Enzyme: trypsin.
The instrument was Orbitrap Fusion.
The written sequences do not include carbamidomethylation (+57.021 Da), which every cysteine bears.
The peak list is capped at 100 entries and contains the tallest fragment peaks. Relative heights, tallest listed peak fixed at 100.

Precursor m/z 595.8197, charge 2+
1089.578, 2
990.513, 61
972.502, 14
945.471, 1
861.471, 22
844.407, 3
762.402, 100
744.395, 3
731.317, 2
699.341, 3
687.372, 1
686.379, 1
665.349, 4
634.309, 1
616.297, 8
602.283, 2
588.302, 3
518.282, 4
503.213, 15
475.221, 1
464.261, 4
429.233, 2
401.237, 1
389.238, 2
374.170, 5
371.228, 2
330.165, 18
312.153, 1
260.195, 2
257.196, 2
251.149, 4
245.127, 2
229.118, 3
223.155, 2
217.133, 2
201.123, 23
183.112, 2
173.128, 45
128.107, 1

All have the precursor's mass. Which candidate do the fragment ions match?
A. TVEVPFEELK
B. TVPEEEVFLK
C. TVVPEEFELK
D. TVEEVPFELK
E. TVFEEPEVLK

Best fit: A
Matched b and y ions by option: 11 for A, 4 for B, 6 for C, 7 for D and 4 for E.

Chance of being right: 99%
Fragment assignments: 173.13 a2 | 183.11 b2-18 | 201.12 b2 | 217.13 internal PF-28 | 229.12 internal VE | 245.13 internal PF | 260.20 y2 | 312.15 b3-18 | 330.17 b3 | 371.23 y3-18 | 374.17 internal PFE | 389.24 y3 | 401.24 a4 | 429.23 b4 | 503.21 internal PFEE | 518.28 y4 | 616.30 internal PFEEL | 665.35 y5 | 744.40 y6-18 | 762.40 y6 | 861.47 y7 | 972.50 y8-18 | 990.51 y8 | 1089.58 y9